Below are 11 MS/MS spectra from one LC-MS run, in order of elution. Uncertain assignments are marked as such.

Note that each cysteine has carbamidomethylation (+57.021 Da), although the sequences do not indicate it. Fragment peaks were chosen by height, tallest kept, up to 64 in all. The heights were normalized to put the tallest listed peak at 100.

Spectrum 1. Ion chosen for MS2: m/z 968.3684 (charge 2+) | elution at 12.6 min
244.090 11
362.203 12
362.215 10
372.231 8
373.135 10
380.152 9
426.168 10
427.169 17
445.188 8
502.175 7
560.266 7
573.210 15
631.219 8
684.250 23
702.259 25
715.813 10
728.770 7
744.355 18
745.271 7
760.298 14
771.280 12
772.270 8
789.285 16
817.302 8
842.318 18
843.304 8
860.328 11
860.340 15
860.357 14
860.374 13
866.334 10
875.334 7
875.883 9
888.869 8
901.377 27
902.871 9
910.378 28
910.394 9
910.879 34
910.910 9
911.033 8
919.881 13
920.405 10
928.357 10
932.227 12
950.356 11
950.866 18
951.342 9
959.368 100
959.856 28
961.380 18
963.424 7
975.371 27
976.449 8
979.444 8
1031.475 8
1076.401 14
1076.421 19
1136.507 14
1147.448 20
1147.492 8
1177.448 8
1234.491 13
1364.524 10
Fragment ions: y(3) 362.203, y(7) 860.340, y(8) 975.371, y(9) 1076.421, y(10) 1147.448, y(11) 1234.491, y(16)^2 875.334, b(3) 244.090, b(4) 373.135, b(6) 573.210, b(7) 702.259, b(8) 789.285, b(9) 860.328, b(10) 961.380, b(11) 1076.401, b(12) 1177.448, y(5)-98 560.266, y(7)-17 843.304, y(11)-98 1136.507, y(16)-18^2 866.334, b(5)-18 426.168, b(7)-18 684.250, b(8)-18 771.280, b(9)-18 842.318, prec-18^2 959.368, prec-17^2 959.856
Peptide: EGGEAEESATDTTS(ph)ETNK
Probability correct: 0.90

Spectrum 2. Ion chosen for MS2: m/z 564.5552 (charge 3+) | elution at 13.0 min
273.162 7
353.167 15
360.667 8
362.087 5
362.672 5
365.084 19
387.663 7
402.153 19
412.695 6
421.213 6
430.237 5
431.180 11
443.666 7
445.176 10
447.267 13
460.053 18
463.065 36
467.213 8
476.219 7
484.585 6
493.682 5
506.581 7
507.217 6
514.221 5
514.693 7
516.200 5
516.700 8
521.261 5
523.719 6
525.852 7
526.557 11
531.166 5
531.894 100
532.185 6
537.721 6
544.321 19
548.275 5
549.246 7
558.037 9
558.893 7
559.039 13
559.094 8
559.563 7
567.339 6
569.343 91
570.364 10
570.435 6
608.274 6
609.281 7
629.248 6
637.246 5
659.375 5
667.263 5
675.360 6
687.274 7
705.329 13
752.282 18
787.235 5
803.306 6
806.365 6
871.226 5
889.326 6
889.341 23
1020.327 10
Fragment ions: y(7) 803.306, y(7)^2 402.153, b(5) 637.246, b(6) 752.282, b(7) 889.341, b(7)^2 445.176, y(6)-98 608.274, y(7)-98 705.329, y(7)-98^2 353.167, prec-98^3 531.894
Peptide: DRDYSDHPSGGS(ph)YR
Probability correct: 0.55
Other contenders: DRDYSDHPS(ph)GGSYR 0.30

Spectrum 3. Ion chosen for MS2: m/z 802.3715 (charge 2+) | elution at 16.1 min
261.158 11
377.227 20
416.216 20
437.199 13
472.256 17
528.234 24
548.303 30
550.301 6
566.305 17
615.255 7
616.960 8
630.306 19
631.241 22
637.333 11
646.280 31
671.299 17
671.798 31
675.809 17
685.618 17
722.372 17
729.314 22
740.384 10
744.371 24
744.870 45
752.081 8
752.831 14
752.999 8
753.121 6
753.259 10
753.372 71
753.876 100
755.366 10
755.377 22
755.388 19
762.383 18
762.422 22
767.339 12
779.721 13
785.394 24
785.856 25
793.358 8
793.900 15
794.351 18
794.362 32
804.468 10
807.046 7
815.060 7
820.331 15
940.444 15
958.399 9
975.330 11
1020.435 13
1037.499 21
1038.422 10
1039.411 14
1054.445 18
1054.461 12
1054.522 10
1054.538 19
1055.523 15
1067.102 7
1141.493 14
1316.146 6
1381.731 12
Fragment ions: y(2) 261.158, y(5) 566.305, y(7) 820.331, y(9) 1054.445, y(12)^2 671.299, y(13)^2 752.831, b(9) 1038.422, b(13)^2 729.314, b(9)-98 940.444, b(10)-98 1037.499, prec-98^2 753.372, prec-18^2 793.358, prec-98^2 13C 753.876
Peptide: VYISSPHSS(ph)PAHNK
Probability correct: 0.85
Other contenders: VYISSPHS(ph)SPAHNK 0.10

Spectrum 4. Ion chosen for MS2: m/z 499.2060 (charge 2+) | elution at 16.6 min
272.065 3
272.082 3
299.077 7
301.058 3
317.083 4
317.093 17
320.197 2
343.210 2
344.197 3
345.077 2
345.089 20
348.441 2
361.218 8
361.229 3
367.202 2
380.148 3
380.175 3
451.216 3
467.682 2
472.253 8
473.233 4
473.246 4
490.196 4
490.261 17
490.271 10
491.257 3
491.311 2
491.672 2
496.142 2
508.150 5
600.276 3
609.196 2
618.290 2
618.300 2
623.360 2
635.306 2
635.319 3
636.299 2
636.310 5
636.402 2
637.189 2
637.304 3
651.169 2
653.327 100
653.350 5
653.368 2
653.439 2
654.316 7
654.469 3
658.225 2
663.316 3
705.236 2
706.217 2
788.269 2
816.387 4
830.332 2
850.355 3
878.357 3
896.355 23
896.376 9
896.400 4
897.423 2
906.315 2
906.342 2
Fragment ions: y(3) 361.218, y(4) 490.261, y(5) 653.327, y(6) 896.355, b(2) 345.089, b(3) 508.150, b(4) 637.189, y(3)-18 343.210, y(3)-17 344.197, y(4)-18 472.253, y(4)-17 473.233, y(5)-18 635.319, y(5)-17 636.299, y(6)-18 878.357, b(5)-18 706.217, a(2) 317.093, a(4) 609.196, prec-18^2 490.196, YES internal 380.148
Peptide: TY(ph)YESVR
Probability correct: 0.99

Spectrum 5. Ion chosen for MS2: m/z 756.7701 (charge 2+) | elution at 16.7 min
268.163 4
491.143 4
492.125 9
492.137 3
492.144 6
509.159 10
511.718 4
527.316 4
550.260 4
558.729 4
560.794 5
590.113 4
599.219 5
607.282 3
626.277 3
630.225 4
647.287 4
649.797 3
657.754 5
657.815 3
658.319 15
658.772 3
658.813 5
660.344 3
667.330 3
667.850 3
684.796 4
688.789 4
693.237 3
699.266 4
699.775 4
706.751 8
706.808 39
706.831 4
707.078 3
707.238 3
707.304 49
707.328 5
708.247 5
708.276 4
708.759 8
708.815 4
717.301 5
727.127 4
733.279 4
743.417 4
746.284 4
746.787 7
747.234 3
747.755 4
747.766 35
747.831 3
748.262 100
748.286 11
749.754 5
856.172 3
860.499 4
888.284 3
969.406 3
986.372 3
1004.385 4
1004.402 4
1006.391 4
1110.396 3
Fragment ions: y(4) 550.260, y(5) 607.282, y(8) 1004.385, b(3) 509.159, y(6)-17 647.287, y(8)-18 986.372, b(3)-18 491.143, b(3)-17 492.125, prec-18^2 747.766, prec-17^2 748.262
Peptide: QHY(ph)PY(ph)GGPYDR
Probability correct: 0.90

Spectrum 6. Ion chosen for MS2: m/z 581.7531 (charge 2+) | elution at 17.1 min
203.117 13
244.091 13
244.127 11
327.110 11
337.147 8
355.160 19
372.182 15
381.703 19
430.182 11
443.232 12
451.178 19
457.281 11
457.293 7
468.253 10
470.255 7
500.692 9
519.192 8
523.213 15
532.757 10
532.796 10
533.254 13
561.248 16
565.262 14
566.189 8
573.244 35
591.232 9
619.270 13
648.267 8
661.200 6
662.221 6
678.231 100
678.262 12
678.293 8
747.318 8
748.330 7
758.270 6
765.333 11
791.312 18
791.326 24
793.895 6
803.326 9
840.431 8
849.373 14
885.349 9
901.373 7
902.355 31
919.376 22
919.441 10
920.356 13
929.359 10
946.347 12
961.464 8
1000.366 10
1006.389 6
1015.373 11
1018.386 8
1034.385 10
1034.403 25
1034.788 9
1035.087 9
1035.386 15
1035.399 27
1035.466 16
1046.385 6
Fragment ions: y(4) 678.231, y(5) 791.312, y(6) 919.376, y(7) 1034.403, b(2) 244.127, b(3) 372.182, b(6)^2 430.182, y(4)-17 661.200, y(6)-18 901.373, y(6)-17 902.355, y(6)-18^2 451.178, b(3)-17 355.160, b(4)-17 468.253, prec-98^2 532.757, prec-17^2 573.244, prec-98^2 13C 533.254
Peptide: KDQIMY(ph)ER
Probability correct: 0.99

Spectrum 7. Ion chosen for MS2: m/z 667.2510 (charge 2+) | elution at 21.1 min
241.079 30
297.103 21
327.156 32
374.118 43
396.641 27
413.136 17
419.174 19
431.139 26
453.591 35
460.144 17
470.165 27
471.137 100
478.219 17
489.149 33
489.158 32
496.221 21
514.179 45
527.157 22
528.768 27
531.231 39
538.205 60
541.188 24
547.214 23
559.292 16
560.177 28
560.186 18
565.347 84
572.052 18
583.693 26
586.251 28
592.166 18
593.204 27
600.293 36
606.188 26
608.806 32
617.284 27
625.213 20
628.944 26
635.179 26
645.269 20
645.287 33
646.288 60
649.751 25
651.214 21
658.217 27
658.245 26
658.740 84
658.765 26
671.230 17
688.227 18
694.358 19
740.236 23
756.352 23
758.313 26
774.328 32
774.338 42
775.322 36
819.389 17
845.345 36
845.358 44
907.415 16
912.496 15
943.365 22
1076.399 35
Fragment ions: y(3) 531.231, y(4) 645.269, y(5) 774.328, y(6) 845.358, y(8)^2 538.205, b(3) 374.118, b(4) 489.149, b(5) 560.186, y(7)-17 943.365, b(2)-18 241.079, b(4)-18 471.137, prec-18^2 658.245, prec-17^2 658.740, EDDA internal 431.139, NY(ph)R internal 514.179
Peptide: EEDDAENY(ph)RL
Probability correct: 0.99

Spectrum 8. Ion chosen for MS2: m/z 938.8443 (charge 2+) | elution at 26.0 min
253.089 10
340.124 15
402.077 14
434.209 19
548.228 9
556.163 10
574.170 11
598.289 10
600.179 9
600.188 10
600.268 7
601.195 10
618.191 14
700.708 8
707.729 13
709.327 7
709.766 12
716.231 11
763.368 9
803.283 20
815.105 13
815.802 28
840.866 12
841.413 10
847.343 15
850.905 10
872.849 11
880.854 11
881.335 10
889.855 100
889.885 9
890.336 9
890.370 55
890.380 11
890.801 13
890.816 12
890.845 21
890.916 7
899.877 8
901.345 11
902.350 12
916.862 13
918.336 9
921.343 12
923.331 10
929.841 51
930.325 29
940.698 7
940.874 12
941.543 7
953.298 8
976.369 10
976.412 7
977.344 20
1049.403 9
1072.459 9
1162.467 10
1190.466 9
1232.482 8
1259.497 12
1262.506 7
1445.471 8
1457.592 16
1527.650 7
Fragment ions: y(4) 548.228, y(10) 1259.497, y(12) 1457.592, y(14)^2 881.335, b(2) 253.089, b(5) 618.191, b(8) 901.345, b(10) 1162.467, b(3)-18 402.077, b(5)-18 600.179, prec-98^2 889.855, prec-18^2 929.841, prec-17^2 930.325, b(8) 13C 902.350
Peptide: DHS(ph)PTPSVFNS(ph)DEER
Probability correct: 0.65
Other contenders: DHSPT(ph)PSVFNS(ph)DEER 0.20; DHS(ph)PTPS(ph)VFNSDEER 0.10

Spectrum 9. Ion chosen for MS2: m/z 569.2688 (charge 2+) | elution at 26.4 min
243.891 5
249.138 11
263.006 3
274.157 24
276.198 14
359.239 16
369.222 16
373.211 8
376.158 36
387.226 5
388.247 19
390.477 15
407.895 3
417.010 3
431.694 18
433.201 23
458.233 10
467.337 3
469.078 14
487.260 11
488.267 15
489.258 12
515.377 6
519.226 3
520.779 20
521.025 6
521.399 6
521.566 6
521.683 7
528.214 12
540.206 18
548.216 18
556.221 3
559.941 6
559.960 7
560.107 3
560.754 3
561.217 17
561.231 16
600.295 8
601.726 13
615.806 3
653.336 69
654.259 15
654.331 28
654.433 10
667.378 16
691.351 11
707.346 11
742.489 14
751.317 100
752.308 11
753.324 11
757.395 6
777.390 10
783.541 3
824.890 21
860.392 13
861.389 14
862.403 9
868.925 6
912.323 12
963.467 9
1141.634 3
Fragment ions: y(5) 487.260, y(6) 654.259, y(7) 751.317, y(7)^2 376.158, y(9) 963.467, b(4) 387.226, y(7)-98 653.336, prec-17^2 560.754
Peptide: SSVLPS(ph)PSAGR
Probability correct: 0.90

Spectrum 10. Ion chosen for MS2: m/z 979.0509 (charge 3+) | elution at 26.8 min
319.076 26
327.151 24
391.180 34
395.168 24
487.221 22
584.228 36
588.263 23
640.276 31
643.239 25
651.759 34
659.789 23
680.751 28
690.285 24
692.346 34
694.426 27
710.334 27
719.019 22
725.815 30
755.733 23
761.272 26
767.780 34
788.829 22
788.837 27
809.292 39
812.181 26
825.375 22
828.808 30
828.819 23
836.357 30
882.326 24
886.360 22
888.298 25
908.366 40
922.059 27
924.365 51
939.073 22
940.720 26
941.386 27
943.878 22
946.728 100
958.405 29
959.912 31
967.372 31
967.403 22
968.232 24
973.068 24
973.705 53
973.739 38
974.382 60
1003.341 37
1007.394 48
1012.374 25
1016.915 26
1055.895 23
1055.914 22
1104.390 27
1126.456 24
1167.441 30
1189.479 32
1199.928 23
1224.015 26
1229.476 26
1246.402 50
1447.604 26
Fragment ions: y(3) 391.180, y(7) 888.298, y(8) 1003.341, y(10) 1246.402, y(13)^2 809.292, y(16)^2 1012.374, y(17)^2 1055.895, b(7) 710.334, b(8) 825.375, b(12)^2 659.789, b(13) 1447.604, b(14)^2 788.829, b(21)^2 1189.479, y(5)-98 588.263, y(18)-18^2 1104.390, b(4)-18 395.168, b(7)-18 692.346, b(15)-18^2 836.357, b(17)-17^2 958.405, b(22)-98^2 1224.015
Peptide: HSTSPSLDSEYNEELNEDDSQS(ph)DEK
Probability correct: 0.70
Other contenders: HSTSPSLDSEYNEELNEDDS(ph)QSDEK 0.30

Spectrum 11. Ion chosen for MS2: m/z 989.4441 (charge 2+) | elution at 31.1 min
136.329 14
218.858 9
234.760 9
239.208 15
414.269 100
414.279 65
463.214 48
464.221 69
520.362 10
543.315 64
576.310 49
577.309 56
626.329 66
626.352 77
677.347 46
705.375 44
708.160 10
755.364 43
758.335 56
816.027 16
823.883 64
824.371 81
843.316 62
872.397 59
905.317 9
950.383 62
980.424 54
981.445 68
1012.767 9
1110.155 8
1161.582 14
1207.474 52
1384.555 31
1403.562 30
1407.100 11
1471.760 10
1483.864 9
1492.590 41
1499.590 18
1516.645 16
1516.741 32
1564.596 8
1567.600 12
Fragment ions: y(4) 414.269, y(5) 543.315, y(8) 981.445, y(12)^2 758.335, y(14)^2 872.397, b(4) 463.214, b(5) 576.310, b(12) 1564.596, y(6)-98 626.352, y(11)-18 1384.555, prec-18^2 980.424
Peptide: AYVEIEYEQET(ph)EPVAK
Probability correct: 0.65
Other contenders: AYVEIEY(ph)EQETEPVAK 0.25

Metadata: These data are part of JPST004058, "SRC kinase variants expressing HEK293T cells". The sample comes from Homo sapiens. Sample details: strain: HEK293T; material: cell lysate; extract: TiO2 phosphopeptide enrichment. Proteins were cut into peptides with trypsin.